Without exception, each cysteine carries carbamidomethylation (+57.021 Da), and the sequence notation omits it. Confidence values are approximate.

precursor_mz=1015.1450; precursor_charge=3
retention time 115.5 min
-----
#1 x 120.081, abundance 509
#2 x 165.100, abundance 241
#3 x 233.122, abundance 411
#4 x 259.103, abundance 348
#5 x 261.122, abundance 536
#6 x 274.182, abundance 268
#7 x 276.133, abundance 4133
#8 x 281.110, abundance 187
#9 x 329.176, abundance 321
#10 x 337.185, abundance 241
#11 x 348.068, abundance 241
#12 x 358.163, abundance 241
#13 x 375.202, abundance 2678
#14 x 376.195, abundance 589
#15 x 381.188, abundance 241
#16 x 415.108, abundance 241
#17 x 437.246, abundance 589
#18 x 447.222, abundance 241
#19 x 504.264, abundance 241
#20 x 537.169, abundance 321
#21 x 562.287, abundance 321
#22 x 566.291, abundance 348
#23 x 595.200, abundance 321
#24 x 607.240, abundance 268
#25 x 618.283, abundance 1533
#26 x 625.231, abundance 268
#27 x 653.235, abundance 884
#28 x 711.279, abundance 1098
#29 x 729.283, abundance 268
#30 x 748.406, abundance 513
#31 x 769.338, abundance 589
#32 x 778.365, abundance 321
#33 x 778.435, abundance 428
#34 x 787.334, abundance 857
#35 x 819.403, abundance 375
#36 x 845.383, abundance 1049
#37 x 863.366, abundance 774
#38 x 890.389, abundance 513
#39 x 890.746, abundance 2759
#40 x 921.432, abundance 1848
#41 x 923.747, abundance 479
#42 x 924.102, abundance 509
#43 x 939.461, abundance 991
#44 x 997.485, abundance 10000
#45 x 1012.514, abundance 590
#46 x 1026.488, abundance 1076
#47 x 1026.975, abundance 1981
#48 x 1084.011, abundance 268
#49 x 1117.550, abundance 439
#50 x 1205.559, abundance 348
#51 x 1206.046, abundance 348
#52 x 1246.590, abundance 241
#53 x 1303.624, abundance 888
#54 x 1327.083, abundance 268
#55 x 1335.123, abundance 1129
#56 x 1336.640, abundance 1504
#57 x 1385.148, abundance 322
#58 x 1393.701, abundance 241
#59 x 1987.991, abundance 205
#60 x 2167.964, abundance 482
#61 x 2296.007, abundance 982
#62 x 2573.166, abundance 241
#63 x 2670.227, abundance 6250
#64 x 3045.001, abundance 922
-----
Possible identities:
1) FQVPYLEDPNTGAAM(ox)FESHDIVEYVR: very likely, 90%
Elemental formula: C137H199N33O44S
Calculated mass: 3042.4069 Da
Precursor mass error: +2.0 ppm
Cleavages seen: 11 of 25
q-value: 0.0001
Labelled peaks: {"y3": 437.246, "y4": 566.291, "y6": 778.435, "y9": 1117.550, "y10": 1246.590, "y11": 1393.701, "y18++": 1026.488, "y19++": 1084.011, "y20": 2296.007, "y23++": 1335.123, "b2": 276.133, "b3": 375.202, "b6": 748.406, "y8-H2O": 1012.514, "b2-NH3": 259.103, "b5-NH3": 618.283, "Imm-F": 120.081}

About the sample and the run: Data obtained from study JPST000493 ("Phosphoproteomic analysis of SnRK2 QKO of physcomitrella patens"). Phosphopeptide analysis by LC-MS/MS on a TripleTOF 5600; identification with Mascot and label-free quantification with Skyline. The sample: organism: Physcomitrella patens. The proteins had been digested by trypsin. Tandem mass spectra were obtained on TripleTOF 5600.